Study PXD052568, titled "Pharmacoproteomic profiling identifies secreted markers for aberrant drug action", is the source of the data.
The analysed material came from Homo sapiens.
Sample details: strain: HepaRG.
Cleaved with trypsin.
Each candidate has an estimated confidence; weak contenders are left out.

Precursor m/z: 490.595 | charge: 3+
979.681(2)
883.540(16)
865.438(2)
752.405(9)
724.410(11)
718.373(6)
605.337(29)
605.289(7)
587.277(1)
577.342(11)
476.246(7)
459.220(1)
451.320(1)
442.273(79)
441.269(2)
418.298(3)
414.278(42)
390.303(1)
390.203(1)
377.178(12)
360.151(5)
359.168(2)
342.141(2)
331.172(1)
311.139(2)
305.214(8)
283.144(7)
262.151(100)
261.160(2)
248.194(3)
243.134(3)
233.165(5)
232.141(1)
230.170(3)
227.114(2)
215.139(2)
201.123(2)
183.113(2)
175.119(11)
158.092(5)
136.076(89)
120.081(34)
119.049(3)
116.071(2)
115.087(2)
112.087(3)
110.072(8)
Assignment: (tmtpro)-HYFIEVN(deam)SR 99%
PTMs: a TMTpro tag on the N-terminus and deamidation on N7
Formula: C61[13C]7H101N15[15N]2O19
Calculated mass: 1468.7635 Da
Intensity explained: 91%
Bond coverage: 8 of 8
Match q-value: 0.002
From protein: Pyruvate carboxylase, mitochondrial (PC, P11498)
Position in protein: 320-328
Marked peaks: 175.119 = y1, 262.151 = y2, 377.178 = y3, 476.246 = y4, 605.289 = y5, 718.373 = y6, 865.438 = y7, 442.273 = b1, 605.337 = b2, 752.405 = b3, 158.092 = y1-NH3, 359.168 = y3-H2O, 360.151 = y3-NH3, 459.220 = y4-NH3, 587.277 = y5-H2O, 414.278 = a1, 577.342 = a2, 724.410 = a3, 215.139 = internal-IE-CO, 233.165 = internal-FI-CO, 243.134 = internal-IE, 261.160 = internal-FI, 283.144 = internal-YF-CO, 311.139 = internal-YF, 390.203 = internal-FIE, 110.072 = immonium H, 112.087 = immonium R-NH3, 120.081 = immonium F, 136.076 = immonium Y, 305.214 = intact tag